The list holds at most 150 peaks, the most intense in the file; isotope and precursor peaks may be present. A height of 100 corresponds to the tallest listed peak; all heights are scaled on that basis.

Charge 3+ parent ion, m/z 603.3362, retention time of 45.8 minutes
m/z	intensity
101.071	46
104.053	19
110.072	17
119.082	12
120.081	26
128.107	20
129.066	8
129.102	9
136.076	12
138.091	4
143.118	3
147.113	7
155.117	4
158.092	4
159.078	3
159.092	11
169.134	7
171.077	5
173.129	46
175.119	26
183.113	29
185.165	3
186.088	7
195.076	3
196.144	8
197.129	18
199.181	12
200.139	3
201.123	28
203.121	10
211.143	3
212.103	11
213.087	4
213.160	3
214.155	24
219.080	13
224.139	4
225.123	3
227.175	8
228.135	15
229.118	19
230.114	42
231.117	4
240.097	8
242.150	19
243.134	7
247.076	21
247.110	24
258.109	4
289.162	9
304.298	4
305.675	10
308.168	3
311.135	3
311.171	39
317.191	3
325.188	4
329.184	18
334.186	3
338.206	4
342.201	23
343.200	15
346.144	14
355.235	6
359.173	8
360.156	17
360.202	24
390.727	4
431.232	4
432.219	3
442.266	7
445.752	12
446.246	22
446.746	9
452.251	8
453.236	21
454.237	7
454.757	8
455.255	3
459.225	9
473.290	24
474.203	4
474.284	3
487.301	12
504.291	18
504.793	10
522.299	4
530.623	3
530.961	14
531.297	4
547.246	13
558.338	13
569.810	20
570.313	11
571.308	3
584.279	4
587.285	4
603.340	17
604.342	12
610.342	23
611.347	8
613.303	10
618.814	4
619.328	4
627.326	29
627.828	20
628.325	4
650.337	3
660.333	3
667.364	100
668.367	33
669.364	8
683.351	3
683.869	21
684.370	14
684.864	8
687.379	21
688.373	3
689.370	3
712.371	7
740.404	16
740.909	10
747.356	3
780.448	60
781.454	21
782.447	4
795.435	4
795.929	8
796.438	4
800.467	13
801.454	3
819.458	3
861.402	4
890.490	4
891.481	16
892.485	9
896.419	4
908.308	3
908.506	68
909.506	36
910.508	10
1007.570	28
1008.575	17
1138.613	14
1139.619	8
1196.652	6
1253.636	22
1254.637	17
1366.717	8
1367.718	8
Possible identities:
1. VTQLLDMVQLGHLANR (0.99)
Chemical formula: C78H134N24O23S
Calculated mass: 1806.9774 Da
Precursor error: +5.2 ppm
Measured neutral mass: 1806.987 Da
Annotated peaks: 101.071 = immonium Q; 104.053 = immonium M; 110.072 = immonium H; 158.092 = y1-NH3; 173.129 = a2; 175.119 = y1; 183.113 = b2-H2O; 186.088 = internal AN; 199.181 = internal LL-CO; 200.139 = internal VQ-CO; 201.123 = b2; 203.121 = internal MV-CO; 212.103 = internal TQ-H2O; 214.155 = internal QL-CO; 219.080 = internal DM-CO; 227.175 = internal LL; 228.135 = internal VQ; 229.118 = internal LD; 230.114 = internal TQ; 231.117 = internal MV; 242.150 = internal QL; 247.076 = internal DM; 289.162 = y2; 305.675 = y5^2; 311.171 = b3-H2O; 325.188 = internal TQL-H2O; 329.184 = b3; 334.186 = y6^2; 342.201 = internal LLD; 343.200 = internal TQL; 346.144 = internal DMV; 355.235 = internal QLL; 359.173 = internal MVQ; 360.156 = internal LDM; 360.202 = y3; 390.727 = y7^2; 442.266 = b4; 446.246 = y8-NH3^2; 446.746 = y8-NH3^2 isotope; 454.757 = y8^2; 455.255 = y8^2 isotope; 459.225 = internal LDMV; 474.203 = internal DMVQ; 504.291 = y9^2; 504.793 = y9^2 isotope; 569.810 = y10^2; 570.313 = y15^3; 610.342 = y5; 611.347 = y5 isotope; 618.814 = y11-NH3^2; 627.326 = y11^2; 627.828 = y11^2 isotope; 628.325 = y11^2 2nd isotope; 650.337 = y6-NH3; 667.364 = y6; 668.367 = y6 isotope; 669.364 = y6 2nd isotope; 683.869 = y12^2; 684.370 = y12^2 isotope; 740.404 = y13^2; 740.909 = y13^2 isotope; 780.448 = y7; 781.454 = y7 isotope; 795.435 = y14-H2O^2; 795.929 = y14-NH3^2; 891.481 = y8-NH3; 892.485 = y8-NH3 isotope; 908.506 = y8; 909.506 = y8 isotope; 910.508 = y8 2nd isotope; 1007.570 = y9; 1008.575 = y9 isotope; 1138.613 = y10; 1139.619 = y10 isotope; 1253.636 = y11; 1254.637 = y11 isotope; 1366.717 = y12; 1367.718 = y12 isotope

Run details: Protease for the digest: trypsin. MS/MS acquired on Q Exactive.